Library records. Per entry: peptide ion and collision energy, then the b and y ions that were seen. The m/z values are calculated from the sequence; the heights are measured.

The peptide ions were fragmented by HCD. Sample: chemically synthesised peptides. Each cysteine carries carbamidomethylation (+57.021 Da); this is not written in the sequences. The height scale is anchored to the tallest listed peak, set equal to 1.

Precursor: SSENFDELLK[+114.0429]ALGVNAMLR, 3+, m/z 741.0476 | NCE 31
BEGIN PEAKS
175.0713 0.070 "b2"
175.1190 0.050 "y1"
304.1139 0.020 "b3"
418.1569 0.030 "b4"
419.2435 0.030 "y3"
490.2806 0.060 "y4"
565.2253 0.070 "b5"
593.8399 0.140 "y10++"
604.3235 0.230 "y5"
639.3041 0.060 "b10++"
650.3819 0.040 "y11++"
680.2522 0.030 "b6"
703.3920 0.160 "y6"
760.4134 1.000 "y7"
828.9587 0.070 "y14++"
873.4975 0.300 "y8"
902.4929 0.060 "y15++"
922.3788 0.070 "b8"
944.5346 0.290 "y9"
959.5144 0.080 "y16++"
1024.0356 0.050 "y17++"
1035.4629 0.090 "b9"
1186.6725 0.080 "y10"
END PEAKS

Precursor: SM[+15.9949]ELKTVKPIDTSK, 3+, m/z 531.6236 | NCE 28
BEGIN PEAKS
147.1128 0.136 "y1"
234.1448 0.062 "y2"
235.0747 0.259 "b2"
330.6818 0.790 "y6++"
335.1925 0.284 "y3"
364.1173 0.136 "b3"
394.7292 0.111 "y7++"
450.2195 0.111 "y4"
467.2573 0.123 "b8++"
477.2014 0.099 "b4"
494.7873 0.062 "y9++"
515.7837 0.037 "b9++"
558.8348 0.136 "y10++"
563.3035 0.086 "y5"
572.3257 0.025 "b10++"
605.2963 0.037 "b5"
615.3768 0.173 "y11++"
629.8392 0.222 "b11++"
660.3563 1.000 "y6"
679.8981 0.704 "y12++"
706.3440 0.086 "b6"
723.8791 0.049 "b13++"
753.4158 0.037 "y13++"
788.4512 0.111 "y7"
805.4124 0.259 "b7"
887.5197 0.025 "y8"
933.5074 0.062 "b8"
988.5673 0.025 "y9"
END PEAKS

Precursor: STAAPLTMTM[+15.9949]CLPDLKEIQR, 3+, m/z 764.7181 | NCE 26
BEGIN PEAKS
175.1190 0.035 "y1"
189.0870 0.047 "b2"
260.1241 0.186 "b3"
331.1612 0.198 "b4"
499.7851 0.023 "y8++"
760.3840 0.047 "y12++"
825.9042 0.070 "y13++"
876.4281 0.174 "y14++"
932.9701 0.035 "y15++"
981.4965 1.000 "y16++"
998.5629 0.058 "y8"
1017.0151 0.081 "y17++"
1052.5336 0.116 "y18++"
END PEAKS

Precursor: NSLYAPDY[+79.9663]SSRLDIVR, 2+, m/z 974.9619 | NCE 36
BEGIN PEAKS
175.1190 0.630 "y1"
202.0822 0.620 "b2"
274.1874 0.120 "y2"
315.1663 1.000 "b3"
387.2714 0.830 "y3"
473.2774 0.060 "y8++"
478.2296 0.130 "b4"
502.2984 0.130 "y4"
594.7923 0.490 "y9++"
615.3824 0.130 "y5"
700.8322 0.660 "y11++"
736.3507 0.460 "y12++"
817.8823 0.250 "y13++"
874.4244 0.100 "y14++"
917.9404 0.110 "y15++"
945.5476 0.030 "y8"
1188.5773 0.130 "y9"
1400.6570 0.270 "y11"
1471.6941 0.110 "y12"
1562.6522 0.080 "b13"
1634.7574 0.070 "y13"
END PEAKS